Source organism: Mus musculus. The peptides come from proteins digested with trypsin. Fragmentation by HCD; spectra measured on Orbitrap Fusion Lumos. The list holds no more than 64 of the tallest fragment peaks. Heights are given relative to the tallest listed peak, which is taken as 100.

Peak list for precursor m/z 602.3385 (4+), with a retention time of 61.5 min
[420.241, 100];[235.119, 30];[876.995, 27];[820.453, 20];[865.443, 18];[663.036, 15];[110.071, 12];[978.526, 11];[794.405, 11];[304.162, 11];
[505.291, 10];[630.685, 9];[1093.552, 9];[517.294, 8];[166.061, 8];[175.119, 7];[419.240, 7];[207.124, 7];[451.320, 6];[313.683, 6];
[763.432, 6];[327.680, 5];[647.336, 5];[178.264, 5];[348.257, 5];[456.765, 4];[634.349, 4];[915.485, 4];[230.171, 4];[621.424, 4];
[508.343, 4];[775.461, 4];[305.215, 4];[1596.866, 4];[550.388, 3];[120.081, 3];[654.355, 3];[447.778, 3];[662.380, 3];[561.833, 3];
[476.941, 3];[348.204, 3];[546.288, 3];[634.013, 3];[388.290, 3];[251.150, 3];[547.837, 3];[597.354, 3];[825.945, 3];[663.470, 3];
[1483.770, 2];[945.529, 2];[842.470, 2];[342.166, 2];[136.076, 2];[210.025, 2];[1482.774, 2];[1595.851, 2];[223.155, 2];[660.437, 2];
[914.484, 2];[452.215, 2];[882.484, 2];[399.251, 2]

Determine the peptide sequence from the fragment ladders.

For the precursor at m/z 602.3385 in charge state 4+, the neutral mass is 2405.325 Da.

y series, C-terminal end first, starting from the mass of water plus a proton (19.018):
y1 175.119: +156.101 = R
y2 304.162: +129.043 = E
y4 546.288: +242.126 = a mass that would fit E + L/I
y5 647.336: +101.048 = T
y6 794.405: +147.069 = F
y7 865.443: +71.038 = A
y8 978.526: +113.083 = L/I
y9 1093.552: +115.026 = D
Gap between the last y ion and the whole peptide (MH+): 1312.78 = residues not identified by this step

b series, reading in from the N-terminus, initial value a proton (1.007):
b1 420.241: +419.234 = D with the terminal +304.21
b2 517.294: +97.053 = P
b3 654.355: +137.061 = H

Across the two ladders, b 654.355 to the complement of y 1093.552: 659.43 = residues not identified by this step

Sequence with mass gaps: (+304.21)-DPH<659.43>DLAFT<242.126>ER. Each L may be isoleucine.

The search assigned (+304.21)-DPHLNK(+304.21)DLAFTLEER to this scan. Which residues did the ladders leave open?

659.43 = LNK(+304.21) (calculated 659.429)
242.126 = LE (calculated 242.127)
Peptide mass: 2405.320 Da (calculated).

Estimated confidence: very strong, 99%
Fragment assignments: [(110.071, "immonium H"), (120.081, "immonium F"), (175.119, "y1"), (207.124, "internal PH-CO"), (223.155, "internal HL-CO"), (235.119, "internal PH"), (251.150, "internal HL"), (304.162, "y2"), (305.215, "whole tag"), (327.680, "b3 2+"), (348.204, "internal PHL"), (420.241, "b1"), (476.941, "b7 3+"), (517.294, "b2"), (546.288, "y4"), (630.685, "y13 3+"), (647.336, "y5"), (654.355, "b3"), (660.437, "internal LNK(+304.21)"), (662.380, "internal NK(+304.21)D"), (663.036, "y14 3+"), (763.432, "y10 2+"), (775.461, "internal LNK(+304.21)D"), (794.405, "y6"), (820.453, "y11 2+"), (865.443, "y7"), (876.995, "y12 2+"), (945.529, "y13 2+"), (978.526, "y8"), (1093.552, "y9")]